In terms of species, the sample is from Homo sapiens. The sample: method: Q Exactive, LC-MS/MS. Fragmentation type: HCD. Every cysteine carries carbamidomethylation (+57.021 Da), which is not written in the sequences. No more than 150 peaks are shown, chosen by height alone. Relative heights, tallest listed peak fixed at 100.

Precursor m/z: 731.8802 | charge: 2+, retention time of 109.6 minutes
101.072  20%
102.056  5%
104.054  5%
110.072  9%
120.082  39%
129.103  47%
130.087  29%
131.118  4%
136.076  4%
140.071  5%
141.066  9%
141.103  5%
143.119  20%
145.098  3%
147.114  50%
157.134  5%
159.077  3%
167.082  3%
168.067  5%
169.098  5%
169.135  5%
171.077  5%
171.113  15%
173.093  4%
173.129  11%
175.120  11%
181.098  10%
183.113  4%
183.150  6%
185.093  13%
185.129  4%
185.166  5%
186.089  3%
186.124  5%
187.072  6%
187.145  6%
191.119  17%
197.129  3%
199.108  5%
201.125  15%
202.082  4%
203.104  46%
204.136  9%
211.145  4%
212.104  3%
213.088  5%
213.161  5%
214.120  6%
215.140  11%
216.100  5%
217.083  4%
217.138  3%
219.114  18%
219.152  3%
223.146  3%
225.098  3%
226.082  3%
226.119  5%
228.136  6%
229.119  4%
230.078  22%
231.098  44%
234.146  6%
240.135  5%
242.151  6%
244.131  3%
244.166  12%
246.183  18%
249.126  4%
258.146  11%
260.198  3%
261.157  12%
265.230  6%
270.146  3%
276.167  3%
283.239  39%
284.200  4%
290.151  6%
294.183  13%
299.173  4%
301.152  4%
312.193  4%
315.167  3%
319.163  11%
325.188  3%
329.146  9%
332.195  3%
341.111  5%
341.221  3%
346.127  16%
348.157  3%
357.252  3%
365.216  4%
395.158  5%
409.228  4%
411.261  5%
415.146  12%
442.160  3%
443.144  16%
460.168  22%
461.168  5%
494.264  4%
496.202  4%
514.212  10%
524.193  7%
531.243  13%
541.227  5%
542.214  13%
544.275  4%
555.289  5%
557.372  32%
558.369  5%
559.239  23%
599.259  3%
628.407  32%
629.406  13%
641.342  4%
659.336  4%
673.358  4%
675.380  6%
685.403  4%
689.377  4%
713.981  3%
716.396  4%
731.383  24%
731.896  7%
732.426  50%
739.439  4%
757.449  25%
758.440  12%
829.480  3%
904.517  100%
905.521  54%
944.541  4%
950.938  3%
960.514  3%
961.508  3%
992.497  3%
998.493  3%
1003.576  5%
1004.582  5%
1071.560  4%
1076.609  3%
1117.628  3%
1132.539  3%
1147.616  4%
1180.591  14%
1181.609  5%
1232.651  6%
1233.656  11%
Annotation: 102.056 [imm E], 120.082 [imm F], 129.103 [y(1)-H2O], 130.087 [y(1)-NH3], 141.103 [int. AP-CO], 147.114 [y(1)], 169.098 [int. AP], 171.113 [int. PT-CO], 181.098 [int. PT-H2O], 185.166 [int. IV-CO], 186.124 [int. NV-CO], 187.145 [int. TI-CO], 197.129 [int. TI-H2O], 199.108 [int. PT], 202.082 [int. DN-CO], 203.104 [a(2)], 213.088 [b(2)-H2O], 213.161 [int. IV], 214.120 [int. NV], 215.140 [int. TI], 230.078 [int. DN], 231.098 [b(2)], 246.183 [y(2)], 270.146 [int. APT], 294.183 [int. PTI-H2O], 312.193 [int. PTI], 329.146 [int. DNV], 346.127 [b(3)], 348.157 [int. FEA], 411.261 [int. PTIV], 442.160 [b(4)-H2O], 443.144 [b(4)-NH3], 460.168 [b(4)], 461.168 [b(4) iso1], 531.243 [a(5)], 541.227 [b(5)-H2O], 542.214 [b(5)-NH3], 557.372 [y(5)], 559.239 [b(5)], 628.407 [y(6)], 629.406 [y(6) iso1], 739.439 [y(7)-H2O], 757.449 [y(7)], 904.517 [y(8)], 905.521 [y(8) iso1], 1003.576 [y(9)], 1004.582 [y(9) iso1], 1117.628 [y(10)], 1232.651 [y(11)]
Candidate: TEDNVFEAPTIVK
Chance of being right: 99%
Mods: none | Molecular formula: C65H103N15O23 | Monoisotopic mass: 1461.7351 Da | Precursor mass error: +7.3 ppm | Explained intensity: 55% | Bond coverage: 9 of 12 | Protein match: CD166 antigen (ALCAM, Q13740) | Position in protein: 117-129 | Taxon: Homo sapiens | Stretches of unproven order: T1-E2, P9-I11